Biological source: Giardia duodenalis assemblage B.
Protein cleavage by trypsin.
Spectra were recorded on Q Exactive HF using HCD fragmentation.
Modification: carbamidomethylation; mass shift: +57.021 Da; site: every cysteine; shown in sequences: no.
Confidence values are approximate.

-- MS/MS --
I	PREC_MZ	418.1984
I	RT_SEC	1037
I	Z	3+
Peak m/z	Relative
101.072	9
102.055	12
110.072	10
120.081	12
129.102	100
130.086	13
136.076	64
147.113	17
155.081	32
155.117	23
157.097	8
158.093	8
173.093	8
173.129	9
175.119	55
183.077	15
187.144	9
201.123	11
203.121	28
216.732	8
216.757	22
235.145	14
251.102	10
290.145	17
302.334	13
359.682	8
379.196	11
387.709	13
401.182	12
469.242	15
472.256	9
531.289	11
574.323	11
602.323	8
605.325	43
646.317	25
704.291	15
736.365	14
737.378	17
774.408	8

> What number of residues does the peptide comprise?
A total of 10 residues.

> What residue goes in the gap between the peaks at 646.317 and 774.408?
The gap is 128.091, which matches lysine (K), residue mass 128.095.

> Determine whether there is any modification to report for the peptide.
No, there is none to report.

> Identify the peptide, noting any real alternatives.
EADYKDLQDR
How sure: confident, 99%
Close rivals: none in contention

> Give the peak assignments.
Imm-Y at 136.076, y1 at 175.119, y5 at 646.317, y2 at 290.145, b2-H2O at 183.077, y7 2+ at 469.242, b6-H2O at 704.291, y6 2+ at 387.709, y3-NH3 at 401.182, a1 at 102.055, y6-NH3 2+ at 379.196, y4 at 531.289, Imm-Q at 101.072, a2 at 173.093, y6 at 774.408, y1-NH3 at 158.093

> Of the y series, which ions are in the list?
y1, y2, y4, y5, y6 and y7.

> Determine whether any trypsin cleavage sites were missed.
Cleavage did not occur after K5; the total is 1.